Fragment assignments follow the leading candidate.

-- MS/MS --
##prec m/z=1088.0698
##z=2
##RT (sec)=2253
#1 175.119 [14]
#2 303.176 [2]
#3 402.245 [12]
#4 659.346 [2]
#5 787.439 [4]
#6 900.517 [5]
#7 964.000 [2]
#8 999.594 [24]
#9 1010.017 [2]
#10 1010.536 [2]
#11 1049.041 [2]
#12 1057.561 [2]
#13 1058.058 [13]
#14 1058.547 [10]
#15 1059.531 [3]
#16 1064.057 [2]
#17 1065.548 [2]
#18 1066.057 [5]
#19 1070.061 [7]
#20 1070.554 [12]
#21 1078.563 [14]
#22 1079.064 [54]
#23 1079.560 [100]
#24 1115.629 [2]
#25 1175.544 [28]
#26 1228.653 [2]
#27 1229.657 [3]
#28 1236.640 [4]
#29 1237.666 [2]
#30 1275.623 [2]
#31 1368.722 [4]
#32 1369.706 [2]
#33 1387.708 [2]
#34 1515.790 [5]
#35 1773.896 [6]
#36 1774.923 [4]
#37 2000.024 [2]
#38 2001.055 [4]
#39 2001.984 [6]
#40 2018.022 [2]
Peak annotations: 175.119 is y1 +R | 303.176 is y2 +Q | 402.245 is y3 +V | 659.346 is y5 +QE | 787.439 is y6 +K | 900.517 is y7 +L | 999.594 is y8 +V | 1228.653 is y10 +ND | 1175.544 is b12 | 1387.708 is b14 +VL | 1515.790 is b15 +K | 2000.024 is b19 | 964.000 is y18-17^2 | 1078.563 is precursor-18^2 | 1079.064 is precursor-17^2 | 1079.560 is precursor-17^2+i | 1229.657 is y10+i
Candidate: VMGSGSALSRNDVLKQEVQR via the M+1 peak - 90%
PTMs: none; Formula: C89H156N30O31S; Bond coverage: 8 of 19; Protein match: Sedoheptulokinase (SHPK, Q9UHJ6); Residues: 427-446; Neutral mass: 2174.125 Da (M+1 peak); Order not fixed by the main ion series: V1-R10, N11-D12, Q16-E17

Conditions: The biological material was derived from Homo sapiens. The protein sample was treated with trypsin for digestion. MS/MS fragmentation: HCD.